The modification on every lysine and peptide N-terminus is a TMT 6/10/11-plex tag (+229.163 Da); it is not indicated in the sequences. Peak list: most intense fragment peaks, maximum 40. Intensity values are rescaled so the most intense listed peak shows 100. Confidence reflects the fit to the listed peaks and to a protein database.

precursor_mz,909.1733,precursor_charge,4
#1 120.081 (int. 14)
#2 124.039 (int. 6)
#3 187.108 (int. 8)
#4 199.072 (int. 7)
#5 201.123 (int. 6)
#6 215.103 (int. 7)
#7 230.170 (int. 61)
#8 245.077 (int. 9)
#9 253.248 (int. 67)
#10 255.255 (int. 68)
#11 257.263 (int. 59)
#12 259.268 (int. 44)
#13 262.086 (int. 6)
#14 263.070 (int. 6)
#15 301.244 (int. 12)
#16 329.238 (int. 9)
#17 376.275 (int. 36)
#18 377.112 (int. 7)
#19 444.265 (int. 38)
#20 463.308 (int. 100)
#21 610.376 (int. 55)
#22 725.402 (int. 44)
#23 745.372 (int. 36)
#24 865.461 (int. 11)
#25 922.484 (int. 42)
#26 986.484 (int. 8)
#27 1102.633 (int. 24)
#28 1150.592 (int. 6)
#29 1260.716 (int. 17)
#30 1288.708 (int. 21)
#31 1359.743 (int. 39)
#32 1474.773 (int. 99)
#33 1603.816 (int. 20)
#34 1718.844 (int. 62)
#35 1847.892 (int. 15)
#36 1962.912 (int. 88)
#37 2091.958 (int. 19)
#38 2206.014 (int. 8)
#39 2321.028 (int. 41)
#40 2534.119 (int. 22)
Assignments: 376.275 (y1 +K), 463.308 (y2 +S), 610.376 (y3 +F), 725.402 (y4 +D), 986.484 (y7 +GGM[Oxidation]), 329.238 (b1 +V), 444.265 (b2 +D), 745.372 (b4 +WD), 1102.633 (b5 +K), 1288.708 (b6 +W), 1359.743 (b7 +A), 1474.773 (b8 +D), 1603.816 (b9 +E), 1718.844 (b10 +D), 1847.892 (b11 +E), 1962.912 (b12 +D), 2091.958 (b13 +E), 2206.014 (b15 +GG), 2321.028 (b16 +D), 865.461 (y6-CH4SO), 922.484 (y7-CH4SO), 1150.592 (y9-CH4SO), 301.244 (a1), 1260.716 (a6), 187.108 (int DV-CO), 215.103 (int DV), 245.077 (int DE), 262.086 (int GGM[Oxidation]), 263.070 (int M[Oxidation]D), 377.112 (int GGM[Oxidation]D), 120.081 (F immonium), 230.170 (cleaved tag)
Call: VDWDKWADEDEDEGGDVDLGGM[Oxidation]DFSK
How sure: confident, 99%
PTMs: oxidation on M22 | Molecular formula: C149[13C]12H236N33[15N]3O57S | Error: -1.9 ppm | Matched intensity: 78% | Backbone bonds with an ion: 19 of 25 | Taxon: Pisum sativum | Residues the ladder does not order: W3-D4, V17-L19, G20-M22

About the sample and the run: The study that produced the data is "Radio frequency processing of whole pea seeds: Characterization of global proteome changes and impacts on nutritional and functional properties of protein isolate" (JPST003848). The material is from Lathyrus oleraceus subsp. oleraceus. Conditions of this sample: material: seed protein isolate. Proteolytic enzyme: trypsin. Instrument: Q Exactive.